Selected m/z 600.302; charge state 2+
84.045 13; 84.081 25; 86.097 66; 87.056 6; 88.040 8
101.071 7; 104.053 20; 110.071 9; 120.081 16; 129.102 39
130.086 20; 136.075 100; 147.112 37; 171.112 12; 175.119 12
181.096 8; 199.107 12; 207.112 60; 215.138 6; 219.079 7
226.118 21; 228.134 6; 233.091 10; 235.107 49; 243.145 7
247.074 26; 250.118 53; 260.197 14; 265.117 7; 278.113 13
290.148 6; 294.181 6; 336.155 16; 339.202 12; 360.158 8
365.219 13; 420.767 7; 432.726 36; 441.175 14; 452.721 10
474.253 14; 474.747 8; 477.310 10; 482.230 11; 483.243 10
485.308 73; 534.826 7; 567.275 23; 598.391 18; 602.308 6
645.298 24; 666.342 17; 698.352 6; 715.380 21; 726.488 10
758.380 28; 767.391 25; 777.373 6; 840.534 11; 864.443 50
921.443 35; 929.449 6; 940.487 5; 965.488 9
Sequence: AYTPTVSDAFK [almost certain, 99%]
Mods: none | Elemental formula: C55H82N12O18 | Bonds covered: 8 of 10 | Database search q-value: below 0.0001
Annotated peaks: 84.081 = immonium K-NH3; 88.040 = immonium D; 120.081 = immonium F; 129.102 = y1-H2O+; 130.086 = y1-NH3+; 136.075 = immonium Y; 147.112 = y1+; 171.112 = internal TP-CO; 181.096 = internal TP-H2O; 199.107 = internal TP; 207.112 = a2+; 235.107 = b2+; 265.117 = internal YT; 294.181 = y2+; 336.155 = b3+; 365.219 = y3+; 432.726 = y8++; 567.275 = y5+; 666.342 = y6+; 767.391 = y7+; 864.443 = y8+; 965.488 = y9+
Further peaks fit a co-eluting peptide: MDLNKIPQIK, 2+, precursor 600.34. Ions: 247.074 = b2+; 260.197 = y2+; 360.158 = b3+; 485.308 = y4+; 598.391 = y5+; 715.380 = b6+; 726.488 = y6+; 940.487 = b8+

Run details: The material is from Maribacter sp. MAR_2009_72. The sample: strain: MAR_2009_72 (DSM 29384); material: cells; medium: HaHa_100V with 0.3 g/L casamino acids; treatment: galactose; dose: 2 g/L; time: harvest at OD600 0.25. The digest was prepared with trypsin. The peptide ions were fragmented by HCD; the mass spectrometer was Q Exactive HF.